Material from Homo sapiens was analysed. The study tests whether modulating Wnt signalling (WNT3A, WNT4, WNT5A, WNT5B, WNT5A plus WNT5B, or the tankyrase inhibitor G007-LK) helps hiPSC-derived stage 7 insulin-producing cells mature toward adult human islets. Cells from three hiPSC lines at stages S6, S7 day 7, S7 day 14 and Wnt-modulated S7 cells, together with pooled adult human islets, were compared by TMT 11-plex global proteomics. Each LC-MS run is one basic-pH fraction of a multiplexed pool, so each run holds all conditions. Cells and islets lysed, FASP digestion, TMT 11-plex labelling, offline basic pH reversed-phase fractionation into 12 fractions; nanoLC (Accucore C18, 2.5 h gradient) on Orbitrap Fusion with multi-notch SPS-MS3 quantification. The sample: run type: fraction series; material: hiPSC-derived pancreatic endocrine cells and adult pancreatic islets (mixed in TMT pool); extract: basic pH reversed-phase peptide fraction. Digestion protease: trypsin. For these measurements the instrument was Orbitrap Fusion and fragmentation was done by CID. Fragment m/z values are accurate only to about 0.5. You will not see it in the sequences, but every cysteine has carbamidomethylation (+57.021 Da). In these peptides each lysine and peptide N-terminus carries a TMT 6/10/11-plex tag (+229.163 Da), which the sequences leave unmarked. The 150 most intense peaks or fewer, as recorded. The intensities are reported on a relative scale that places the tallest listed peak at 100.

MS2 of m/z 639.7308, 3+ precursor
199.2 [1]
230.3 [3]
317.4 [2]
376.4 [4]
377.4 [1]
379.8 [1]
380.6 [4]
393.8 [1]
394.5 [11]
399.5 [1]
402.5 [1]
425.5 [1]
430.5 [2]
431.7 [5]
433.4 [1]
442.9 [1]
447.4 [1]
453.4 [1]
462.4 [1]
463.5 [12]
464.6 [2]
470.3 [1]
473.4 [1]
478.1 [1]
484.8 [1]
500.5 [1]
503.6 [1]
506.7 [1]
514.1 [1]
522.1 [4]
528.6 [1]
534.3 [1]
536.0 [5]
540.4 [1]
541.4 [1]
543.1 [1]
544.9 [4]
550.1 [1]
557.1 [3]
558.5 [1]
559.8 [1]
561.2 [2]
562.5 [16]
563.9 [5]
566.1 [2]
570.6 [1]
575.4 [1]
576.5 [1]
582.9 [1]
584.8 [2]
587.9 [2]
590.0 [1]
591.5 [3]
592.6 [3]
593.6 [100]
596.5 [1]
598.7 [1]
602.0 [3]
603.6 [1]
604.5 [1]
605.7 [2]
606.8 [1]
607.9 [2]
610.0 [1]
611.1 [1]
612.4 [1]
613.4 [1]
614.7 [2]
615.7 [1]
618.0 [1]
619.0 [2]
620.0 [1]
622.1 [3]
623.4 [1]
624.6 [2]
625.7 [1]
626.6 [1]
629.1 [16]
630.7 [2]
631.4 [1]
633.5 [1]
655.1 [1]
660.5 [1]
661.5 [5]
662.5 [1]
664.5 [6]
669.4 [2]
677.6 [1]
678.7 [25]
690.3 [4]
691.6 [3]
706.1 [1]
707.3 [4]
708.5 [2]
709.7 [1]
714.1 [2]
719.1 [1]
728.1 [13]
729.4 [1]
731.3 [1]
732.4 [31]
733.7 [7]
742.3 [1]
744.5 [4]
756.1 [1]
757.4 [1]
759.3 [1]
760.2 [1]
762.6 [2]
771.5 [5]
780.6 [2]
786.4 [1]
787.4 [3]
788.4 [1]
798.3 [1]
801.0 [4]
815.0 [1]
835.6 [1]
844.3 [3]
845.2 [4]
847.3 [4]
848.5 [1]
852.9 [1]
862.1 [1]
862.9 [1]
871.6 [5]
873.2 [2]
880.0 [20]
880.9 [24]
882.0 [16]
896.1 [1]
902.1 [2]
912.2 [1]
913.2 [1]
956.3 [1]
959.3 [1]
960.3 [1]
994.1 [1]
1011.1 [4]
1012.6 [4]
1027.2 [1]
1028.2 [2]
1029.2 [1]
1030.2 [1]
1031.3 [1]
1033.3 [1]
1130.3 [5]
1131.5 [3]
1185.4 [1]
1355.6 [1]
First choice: SLKPWDAVVSK [high]
Mods: only the fixed ones
Chemical formula: C81[13C]12H152N17[15N]3O22
Precursor mass error: +0.1 ppm
Matched intensity: 50%
Bonds covered: 9 of 10
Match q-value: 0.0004
From protein: Sodium-dependent phosphate transport protein 2B (SLC34A2, O95436)
Species: Homo sapiens
Neutral mass: 1916.171 Da
Fragment ions: 593.6 b6^2, 732.4 y5, 678.7 b8^2, 562.5 y3, 629.1 b7^2, 728.1 b9^2, 463.5 y2, 394.5 b3^2, 661.5 y4, 536.0 b5^2, 771.5 b10^2, 744.5 y9^2, 376.4 y1, 801.0 y10^2, 566.1 y8^2, 464.6 y2 M+1, 662.5 y4 M+1, 377.4 y1 M+1